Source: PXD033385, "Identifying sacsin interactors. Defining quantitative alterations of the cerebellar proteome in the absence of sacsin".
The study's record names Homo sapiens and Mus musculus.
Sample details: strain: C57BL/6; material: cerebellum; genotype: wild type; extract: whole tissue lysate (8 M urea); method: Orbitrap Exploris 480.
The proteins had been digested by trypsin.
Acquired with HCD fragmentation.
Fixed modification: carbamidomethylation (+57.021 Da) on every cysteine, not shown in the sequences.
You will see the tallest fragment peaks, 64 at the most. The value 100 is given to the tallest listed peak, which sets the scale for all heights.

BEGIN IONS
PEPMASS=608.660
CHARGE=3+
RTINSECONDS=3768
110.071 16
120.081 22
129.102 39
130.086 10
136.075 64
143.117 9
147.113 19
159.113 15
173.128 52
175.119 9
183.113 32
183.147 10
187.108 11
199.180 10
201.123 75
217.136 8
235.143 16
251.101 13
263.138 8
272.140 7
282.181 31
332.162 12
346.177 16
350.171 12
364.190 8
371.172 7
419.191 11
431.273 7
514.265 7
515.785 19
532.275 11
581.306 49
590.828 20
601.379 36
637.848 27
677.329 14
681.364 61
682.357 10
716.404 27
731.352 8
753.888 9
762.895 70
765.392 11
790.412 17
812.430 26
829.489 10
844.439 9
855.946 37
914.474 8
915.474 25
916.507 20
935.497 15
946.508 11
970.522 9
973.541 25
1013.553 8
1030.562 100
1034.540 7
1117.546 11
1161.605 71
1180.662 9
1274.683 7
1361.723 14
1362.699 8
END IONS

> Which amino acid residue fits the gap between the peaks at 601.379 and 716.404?
It works out to 115.025, which fits aspartate (D) (residue mass 115.027).

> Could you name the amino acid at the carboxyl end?
Lysine [K].

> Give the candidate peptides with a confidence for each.
ISVYSIMGGSIDGLRQK [almost certain]

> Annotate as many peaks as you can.
147.113: y1+, 431.273: y3+, 601.379: y5+, 716.404: y6+, 829.489: y7+, 973.541: y9+, 1030.562: y10+, 515.785: y10++, 1161.605: y11+, 581.306: y11++, 1274.683: y12+, 637.848: y12++, 1361.723: y13+, 681.364: y13++, 762.895: y14++, 812.430: y15++, 855.946: y16++, 201.123: b2+, 129.102: y1-H2O+, 130.086: y1-NH3+, 753.888: y14-H2O++, 183.113: b2-H2O+, 282.181: b3-H2O+, 532.275: b5-H2O+, 173.128: a2+, 235.143: internal-VY-CO, 251.101: internal-YS, 263.138: internal-VY, 332.162: internal-SIM, 350.171: internal-SVY, 136.075: Y immonium
Likely interfering peptide: VSHALAEGLGVIACIGEK (3+, m/z 608.66): 187.108: b2+, 677.329: y6+, 765.392: b8+, 790.412: y7+, 935.497: b10+, 946.508: y9+